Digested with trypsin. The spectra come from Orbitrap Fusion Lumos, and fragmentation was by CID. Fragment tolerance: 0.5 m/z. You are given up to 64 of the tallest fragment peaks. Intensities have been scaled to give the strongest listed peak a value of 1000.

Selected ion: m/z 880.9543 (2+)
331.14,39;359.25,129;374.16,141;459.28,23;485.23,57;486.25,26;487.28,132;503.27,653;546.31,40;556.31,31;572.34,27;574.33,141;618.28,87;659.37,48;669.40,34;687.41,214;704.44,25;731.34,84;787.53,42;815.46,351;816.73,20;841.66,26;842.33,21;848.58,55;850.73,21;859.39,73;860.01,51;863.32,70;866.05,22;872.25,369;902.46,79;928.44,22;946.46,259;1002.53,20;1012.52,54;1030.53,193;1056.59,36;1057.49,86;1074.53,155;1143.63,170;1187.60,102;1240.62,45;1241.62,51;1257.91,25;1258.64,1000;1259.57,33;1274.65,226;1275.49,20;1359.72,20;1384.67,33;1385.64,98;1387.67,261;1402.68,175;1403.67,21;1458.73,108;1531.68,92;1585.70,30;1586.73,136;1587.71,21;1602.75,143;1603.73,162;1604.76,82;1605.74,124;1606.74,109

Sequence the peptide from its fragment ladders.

Precursor record: m/z 880.9543 | charge 2+ | neutral mass 1759.894 Da.

Starting from water plus a proton (19.018), the y series reads from the C-terminus:
y 374.16: +355.14 = a gap, not read here
y 503.27: +129.11 = E
y 618.28: +115.01 = D
y 731.34: +113.06 = L/I
y 859.39: +128.05 = Q
y 946.46: +87.07 = S
y 1074.53: +128.07 = Q
y 1187.60: +113.07 = L/I
y 1274.65: +87.05 = S
y 1402.68: +128.03 = Q
How far from the last y ion to MH+? 358.22 = E with the terminal +229.16

b series (read from the N-terminus; start 1.007, a proton):
b1 359.25: +358.24 = E with the terminal +229.16
b2 487.28: +128.03 = Q
b3 574.33: +87.05 = S
b4 687.41: +113.08 = L/I
b5 815.46: +128.05 = Q
b6 902.46: +87.00 = S
b7 1030.53: +128.07 = Q
b8 1143.63: +113.10 = L/I
b9 1258.64: +115.01 = D
b10 1387.67: +129.03 = E
b11 1458.73: +71.06 = A
b12 1586.73: +128.00 = Q
MH+ minus water minus the last b ion: 156.16 = R

It matches [+229.1629]-EQSLQSQLDEAQR, which is 1759.890 Da by calculation. Telling L from I takes more than these masses.

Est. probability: 0.99
What each peak is: 1258.64 = b_9; 503.27 = y_4; 872.25 = prec-H2O^2; 815.46 = b_5; 1387.67 = b_10; 946.46 = y_8; 1274.65 = y_11; 687.41 = b_4; 1030.53 = b_7; 1402.68 = y_12; 1143.63 = b_8; 1074.53 = y_9; 374.16 = y_3; 574.33 = b_3; 1586.73 = b_12; 487.28 = b_2; 359.25 = b_1; 1458.73 = b_11; 1187.60 = y_10; 1385.64 = y_12-NH3; 618.28 = y_5; 1057.49 = y_9-NH3; 731.34 = y_6; 902.46 = b_6; 859.39 = y_7; 485.23 = y_4-H2O; 1012.52 = b_7-H2O; 1241.62 = b_9-NH3; 659.37 = a_4; 1240.62 = b_9-H2O; 787.53 = a_5; 546.31 = a_3; 331.14 = a_1; 1056.59 = y_9-H2O; 669.40 = b_4-H2O; 1259.57 = b_9 iso1; 1384.67 = y_12-H2O; 556.31 = b_3-H2O; 459.28 = a_2; 928.44 = y_8-H2O; 1587.71 = b_12 iso1; 1403.67 = y_12 iso1; 842.33 = y_7-NH3; 1275.49 = y_11 iso1; 1002.53 = a_7; 1359.72 = a_10